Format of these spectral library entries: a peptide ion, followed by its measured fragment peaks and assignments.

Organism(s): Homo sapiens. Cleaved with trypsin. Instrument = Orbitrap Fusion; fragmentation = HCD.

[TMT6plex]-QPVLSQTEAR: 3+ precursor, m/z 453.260
101.071 2 immonium Q
105.066 2
110.071 7
112.087 3 immonium R-NH3
158.092 5 y1-NH3
169.134 8
173.460 11
175.119 22 y1
205.634 9
216.097 4 SQ internal
228.145 4 y2-H2O
229.129 3 y2-NH3
230.170 19 intact tag
246.156 20 y2
248.181 11
255.168 7
263.681 41
293.650 4 y5-H2O++
330.234 6 a1
345.196 4
357.226 4
358.229 100 b1
375.198 9 y3
376.240 2
376.276 12
431.286 6
431.601 5
432.268 6
444.273 3
455.281 8 b2
476.246 24 y4
489.360 7
526.355 12 a3
529.318 3
541.823 3
547.277 8
550.336 11
554.350 55 b3
560.354 3
560.402 7
586.294 3 y5-H2O
587.278 9 y5-NH3
600.400 4
600.900 9
602.402 8
604.305 13 y5
618.312 12
667.435 15 b4
673.326 7 y6-H2O
674.318 4
675.423 4
691.337 45 y6
731.402 5
736.460 3 b5-H2O
746.464 8
747.383 6
747.462 16
748.382 9
750.470 10
751.391 4
754.467 3 b5
786.410 7 y7-H2O
787.403 3
804.422 29 y7
How sure: 99%

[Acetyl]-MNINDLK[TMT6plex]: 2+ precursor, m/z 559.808
104.053 6 immonium M
110.071 3
120.081 2
146.063 19 a1
155.118 2
159.092 2
173.460 5
174.058 40 b1
183.113 5
183.149 5
200.139 24 NI-CO internal
211.144 2
228.134 8 NI internal
230.077 2 ND internal
230.170 15 intact tag
248.181 3
288.101 57 b2
325.150 2
343.161 3 IND internal
343.253 2
356.164 3
373.191 10 a3
375.273 2
376.276 60 y1
401.185 6 b3
423.152 2
440.178 3
444.302 2
457.204 3 NIND internal
475.345 15
488.357 2
489.360 53 y2
531.334 6
584.398 3
586.380 3 y3-H2O
588.430 4
604.388 33 y3
613.229 2 b5-NH3
614.372 2
683.394 3
684.377 2
685.482 12
689.419 3
700.417 7 y4-H2O
701.405 19 y4-NH3
717.419 11
718.430 100 y4
728.414 4
729.400 9
735.391 3
761.993 3
768.458 2
796.516 2
800.451 2
814.483 4 y5-NH3
824.472 2
831.515 10 y5
841.496 4
864.451 2
911.507 3
928.530 2 y6-NH3
929.495 3
945.560 2 y6
993.493 3
How sure: 99%

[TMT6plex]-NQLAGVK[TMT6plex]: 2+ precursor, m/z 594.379
110.071 7
173.149 7
173.459 12
175.119 4
176.159 5
186.152 3
229.167 3
230.170 67 intact tag
248.181 23
316.217 8 a1
344.213 32 b1
355.070 6
356.069 6
361.240 4
376.276 55 y1
444.276 12 a2
472.272 46 b2
475.344 10 y2
499.963 3
500.297 6
505.318 4
524.312 4
527.641 3
532.365 43 y3
544.320 3
548.324 16
557.362 12 a3
561.851 5
562.811 4
567.327 4
572.378 4
572.885 5
576.657 4
576.989 6
585.357 51 b3
585.868 58 precursor-NH3++
603.403 64 y4
613.333 4
628.399 4 a4
647.392 6
656.393 35 b4
713.415 21 b5
715.457 3
716.487 35 y5
726.472 5
749.940 5
784.491 8 a6
812.487 29 b6
812.943 7
814.446 3
814.947 5
822.401 3
827.519 6 y6-NH3
830.494 9
844.547 20 y6
941.568 3
958.589 30
1012.607 4
1013.602 8
1015.613 10
1029.633 36
1030.629 77
1032.637 86
1033.636 100
How sure: 99%

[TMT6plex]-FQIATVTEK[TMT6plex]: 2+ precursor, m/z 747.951
110.071 7
136.076 4
173.150 6
173.453 4
173.462 5
175.156 4
176.160 5
186.153 4
188.160 5
230.170 100 intact tag
248.181 5
349.244 20 a1
376.276 53 y1
377.239 47 b1
432.291 5
477.303 12 a2
482.323 7
487.310 3 y2-H2O
496.322 9
505.299 68 b2
561.842 5
562.341 5
590.387 19 a3
606.367 51 y3
618.382 45 b3
618.864 5
658.336 4
661.429 4 a4
675.879 3
676.377 36
689.420 40 b4
705.437 25 y4
725.939 16
732.919 4
738.947 19 precursor-H2O++
739.445 27 precursor-NH3++
742.417 7
742.747 5
762.465 4
772.457 6 b5-H2O
778.432 12
790.468 32 b5
806.484 40 y5
812.932 3
859.509 3 y6-H2O
861.540 4 a6
871.525 12 b6-H2O
877.521 69 y6
889.537 21 b6
891.519 7
990.600 41
1043.072 9
1101.632 10
1118.663 30 y8
1119.648 20
1120.624 8
1137.641 7
1265.732 18
1319.753 5
1320.759 6
1322.758 6
1336.776 5
1337.770 66
1340.779 55
How sure: 99%

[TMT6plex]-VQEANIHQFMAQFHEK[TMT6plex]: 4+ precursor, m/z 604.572
110.071 71 immonium H
120.081 22 immonium F
173.453 12
173.462 23
230.170 34 intact tag
258.091 13
266.125 9 HQ internal
321.692 28 y3++
343.106 17
376.275 92 y1
383.229 14
401.271 19
411.223 25
414.179 9 FHE internal
433.298 17
442.178 14
457.298 10 b2
472.758 10
475.345 11
489.359 24
494.775 9 y6++
505.318 64 y2
511.291 12
519.797 11
523.345 9
524.306 9
529.208 9
546.381 12
575.315 27 b8++
582.400 57
582.901 100
586.340 21 b3
593.330 27
595.389 37
595.891 47
600.317 12 precursor-NH3++++
600.569 16 precursor-NH3++++ isotope
633.829 23 y8++
636.398 16
642.378 43 y3
645.451 10
648.850 28 b9++
657.373 14 b4
659.468 9
687.424 48
688.853 14 y9-H2O++
689.346 25 y9-NH3++
697.857 22 y9++
714.368 15 b10++
749.480 17
749.888 19 b11++
758.900 10
766.387 21 y10++
771.422 77 b5
789.448 23 y4
806.536 23
813.916 21 b12++
856.511 9 a6
884.505 51 b6
944.507 29
988.541 10 y6
1006.672 13
1048.674 12
1049.677 24
How sure: 99%